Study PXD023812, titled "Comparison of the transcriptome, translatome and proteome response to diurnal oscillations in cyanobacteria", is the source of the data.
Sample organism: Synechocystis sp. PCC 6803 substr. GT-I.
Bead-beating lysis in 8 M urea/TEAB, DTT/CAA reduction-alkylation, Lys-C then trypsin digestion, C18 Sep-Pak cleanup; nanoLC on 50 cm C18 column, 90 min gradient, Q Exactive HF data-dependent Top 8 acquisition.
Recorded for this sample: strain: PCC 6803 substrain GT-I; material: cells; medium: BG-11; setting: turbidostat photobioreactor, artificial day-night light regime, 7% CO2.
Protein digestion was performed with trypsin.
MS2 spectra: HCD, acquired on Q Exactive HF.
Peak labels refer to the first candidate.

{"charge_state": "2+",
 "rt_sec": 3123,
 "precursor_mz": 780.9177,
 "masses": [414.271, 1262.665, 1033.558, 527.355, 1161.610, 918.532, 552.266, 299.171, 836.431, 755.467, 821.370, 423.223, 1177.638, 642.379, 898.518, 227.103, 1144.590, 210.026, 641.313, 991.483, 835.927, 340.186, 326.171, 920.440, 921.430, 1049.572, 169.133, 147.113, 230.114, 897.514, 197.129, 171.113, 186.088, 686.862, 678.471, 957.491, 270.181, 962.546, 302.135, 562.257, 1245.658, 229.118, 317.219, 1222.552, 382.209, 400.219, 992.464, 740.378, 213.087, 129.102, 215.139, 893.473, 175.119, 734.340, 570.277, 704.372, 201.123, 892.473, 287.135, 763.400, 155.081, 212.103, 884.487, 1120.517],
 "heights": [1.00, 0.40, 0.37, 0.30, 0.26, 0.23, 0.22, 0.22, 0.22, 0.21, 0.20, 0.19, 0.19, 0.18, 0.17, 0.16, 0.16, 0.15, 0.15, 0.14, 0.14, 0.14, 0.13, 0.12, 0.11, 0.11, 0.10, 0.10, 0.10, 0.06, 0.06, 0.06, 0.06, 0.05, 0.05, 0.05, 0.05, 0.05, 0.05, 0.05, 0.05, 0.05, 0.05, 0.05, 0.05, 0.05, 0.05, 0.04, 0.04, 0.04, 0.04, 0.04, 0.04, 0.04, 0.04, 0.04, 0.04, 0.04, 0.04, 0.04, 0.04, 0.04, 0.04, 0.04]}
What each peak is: 414.271 [y4]; 1262.665 [y11]; 1033.558 [y9]; 527.355 [y5]; 1161.610 [y10]; 918.532 [y8]; 299.171 [b3]; 755.467 [y7]; 642.379 [y6]; 1144.590 [y10-NH3]; 326.171 [internal DLP]; 147.113 [y1]; 230.114 [internal QT]; 171.113 [b2]; 186.088 [internal GQ]; 686.862 [y12-H2O^2+]; 229.118 [internal LD]; 317.219 [y3]; 382.209 [b4-H2O]; 400.219 [b4]; 129.102 [y1-H2O]; 201.123 [internal LD-CO]; 287.135 [internal GQT]; 155.081 [internal PG]; 212.103 [internal QT-H2O]
Best candidate: LGQTQDYLDLPGLK, probability 99%
PTMs: none | Cleavages seen: 11 of 13 | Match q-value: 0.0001 | Order not shown by the fragments: L1-G2, G12-L13
Probably co-isolated: VGIIGASGYGGIQLVR [z=2] - 175.119 [y1]; 270.181 [b3]; 962.546 [y9]; 1049.572 [y10]; 1177.638 [y12]